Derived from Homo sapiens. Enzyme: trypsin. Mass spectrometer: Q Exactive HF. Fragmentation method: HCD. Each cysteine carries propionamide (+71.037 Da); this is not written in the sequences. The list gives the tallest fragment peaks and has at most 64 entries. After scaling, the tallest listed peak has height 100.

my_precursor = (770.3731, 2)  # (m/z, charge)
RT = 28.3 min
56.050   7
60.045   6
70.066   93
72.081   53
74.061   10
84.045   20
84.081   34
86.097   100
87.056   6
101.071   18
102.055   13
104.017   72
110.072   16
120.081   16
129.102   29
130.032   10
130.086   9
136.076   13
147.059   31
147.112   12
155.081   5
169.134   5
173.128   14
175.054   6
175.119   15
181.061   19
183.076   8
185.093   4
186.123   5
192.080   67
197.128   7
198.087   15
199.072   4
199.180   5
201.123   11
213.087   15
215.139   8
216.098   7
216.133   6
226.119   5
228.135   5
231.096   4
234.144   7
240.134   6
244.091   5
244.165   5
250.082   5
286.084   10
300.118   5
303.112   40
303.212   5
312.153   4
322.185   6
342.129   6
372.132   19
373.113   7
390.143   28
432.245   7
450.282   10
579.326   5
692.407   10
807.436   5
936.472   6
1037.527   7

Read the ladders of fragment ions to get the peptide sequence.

A neutral mass of 1538.732 Da follows from the precursor at m/z 770.3731 with charge 2+.

The y-ion series, read from the C-terminus, with a start of 19.018 (water plus a proton):
y1 147.112: +128.094 = K
y2 303.212: +156.100 = R
y3 450.282: +147.070 = F
y4 579.326: +129.044 = E
y5 692.407: +113.081 = L/I
y6 807.436: +115.029 = D
y7 936.472: +129.036 = E
y8 1037.527: +101.055 = T
Going from the last y ion to the whole peptide (MH+): 502.21 = a stretch of undetermined residues

From a start of one proton (1.007), the b ions read from the N-terminal end:
b2 303.112: +302.105 = perhaps C(+71.04) + Q (order unknown)
b3 390.143: +87.031 = S

Between the cleavages of b 390.143 and y 1037.527, by the precursor mass: 113.08 = L/I

Sequence with mass gaps: (302.105 Da)SLTEDLEFRK. Mass does not tell L from I, so L stands for either.

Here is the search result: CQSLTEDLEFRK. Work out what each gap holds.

302.105 Da is C[Propionamide]Q, whose residues add up to 302.105.
Its calculated mass is 1538.740 Da, and the precursor gives 1538.732.

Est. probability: 99%
Matched peaks: 147.112 y1, 303.212 y2, 450.282 y3, 579.326 y4, 692.407 y5, 807.436 y6, 936.472 y7, 1037.527 y8, 303.112 b2, 390.143 b3, 129.102 y1-H2O, 130.086 y1-NH3, 286.084 b2-NH3, 372.132 b3-H2O, 373.113 b3-NH3, 147.059 a1, 60.045 imm. S, 74.061 imm. T, 84.045 imm. E-H2O, 84.081 imm. K-NH3, 86.097 imm. L/I, 101.071 imm. Q, 102.055 imm. E, 120.081 imm. F